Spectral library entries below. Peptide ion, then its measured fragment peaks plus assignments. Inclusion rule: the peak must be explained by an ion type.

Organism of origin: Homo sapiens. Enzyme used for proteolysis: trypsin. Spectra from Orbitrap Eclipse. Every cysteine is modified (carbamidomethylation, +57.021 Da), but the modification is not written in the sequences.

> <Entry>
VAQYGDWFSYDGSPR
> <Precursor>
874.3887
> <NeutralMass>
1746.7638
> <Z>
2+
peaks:
136.075:270 = Imm-Y
171.112:198 = b2
299.172:341 = b3
416.225:263 = y4
694.322:227 = y6
780.334:297 = y13-H2O²⁺
781.349:558 = y7
928.411:418 = y8
1114.500:348 = y9
1229.526:290 = y10
1286.547:999 = y11
1449.610:659 = y12
Confidence: 99%

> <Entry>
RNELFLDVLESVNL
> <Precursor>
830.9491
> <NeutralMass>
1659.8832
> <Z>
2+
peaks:
120.080:121 = Imm-F
229.119:295 = y2-NH3
246.145:353 = y2
494.268:149 = b8²⁺
773.437:165 = b6
888.459:633 = b7
987.528:999 = b8
1100.613:472 = b9
1229.653:441 = b10
1298.675:349 = b11-H2O
1316.684:286 = b11
1387.759:197 = a12
1415.765:277 = b12
Confidence: 99%

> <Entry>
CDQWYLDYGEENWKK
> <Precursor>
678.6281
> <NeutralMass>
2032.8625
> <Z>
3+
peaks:
136.075:999 = Imm-Y
147.113:213 = y1
159.091:162 = Imm-W
229.117:287 = int LD
276.066:347 = b2
404.125:640 = b3
445.723:208 = y7²⁺
527.255:470 = y8²⁺
590.204:236 = b4
641.309:222 = y10²⁺
704.373:259 = y5
722.841:378 = y11²⁺
753.272:250 = b5
815.884:374 = y12²⁺
890.440:900 = y7
1053.505:589 = y8
1168.533:765 = y9
1281.609:410 = y10
Confidence: 99%